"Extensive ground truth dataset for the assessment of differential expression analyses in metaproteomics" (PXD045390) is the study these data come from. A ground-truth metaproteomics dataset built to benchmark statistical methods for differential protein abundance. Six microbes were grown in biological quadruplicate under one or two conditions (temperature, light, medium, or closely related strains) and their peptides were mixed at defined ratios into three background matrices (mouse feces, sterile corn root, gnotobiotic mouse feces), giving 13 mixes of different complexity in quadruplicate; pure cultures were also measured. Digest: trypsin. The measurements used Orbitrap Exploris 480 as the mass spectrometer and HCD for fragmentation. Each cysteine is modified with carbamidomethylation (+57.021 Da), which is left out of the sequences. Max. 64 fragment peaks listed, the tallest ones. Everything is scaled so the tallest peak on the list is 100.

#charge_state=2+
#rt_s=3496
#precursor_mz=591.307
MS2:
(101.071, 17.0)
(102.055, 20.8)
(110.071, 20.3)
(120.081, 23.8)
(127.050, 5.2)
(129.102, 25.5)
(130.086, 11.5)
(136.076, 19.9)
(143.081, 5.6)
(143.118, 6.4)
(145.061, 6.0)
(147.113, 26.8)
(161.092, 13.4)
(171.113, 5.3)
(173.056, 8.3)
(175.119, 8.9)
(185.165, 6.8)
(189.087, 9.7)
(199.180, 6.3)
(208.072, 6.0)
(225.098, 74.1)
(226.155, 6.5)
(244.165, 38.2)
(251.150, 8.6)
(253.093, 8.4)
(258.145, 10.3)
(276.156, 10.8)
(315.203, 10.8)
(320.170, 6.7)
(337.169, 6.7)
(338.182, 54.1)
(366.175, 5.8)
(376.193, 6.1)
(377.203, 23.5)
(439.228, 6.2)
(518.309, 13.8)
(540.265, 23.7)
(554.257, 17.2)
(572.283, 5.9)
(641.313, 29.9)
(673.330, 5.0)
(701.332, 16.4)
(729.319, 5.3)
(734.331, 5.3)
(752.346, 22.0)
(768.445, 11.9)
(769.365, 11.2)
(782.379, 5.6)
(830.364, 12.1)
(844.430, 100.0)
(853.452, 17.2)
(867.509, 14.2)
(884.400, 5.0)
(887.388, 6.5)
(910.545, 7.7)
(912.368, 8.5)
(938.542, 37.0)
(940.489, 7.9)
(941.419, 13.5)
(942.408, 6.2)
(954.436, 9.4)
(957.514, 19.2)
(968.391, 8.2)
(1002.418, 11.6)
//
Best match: SHLPGGDFPVR (prob. 0.90)
PTMs: none; Elemental formula: C53H80N16O15; Theoretical neutral mass: 1180.5989 Da; Explained intensity: 34%; Precursor neutral mass: 1180.599 Da
Annotated peaks:
844.430: y8
225.098: b2
338.182: b3
120.081: imm(F)
110.071: imm(H)
957.514: y9
518.309: y4
175.119: y1
940.489: y9-NH3
337.169: y6-NH3^2+
320.170: b3-H2O
673.330: y6-NH3
Probable second peptide in the scan: TSLHDFEGDQTYTEK/3 at m/z 590.93, with y1 147.113, b2 189.087, y2 276.156, y3 377.203, b4 439.228, y4 540.265, b5 554.257, y5 641.313, b7 830.364, y7 884.400, b8 887.388, y8 941.419, b9 1002.418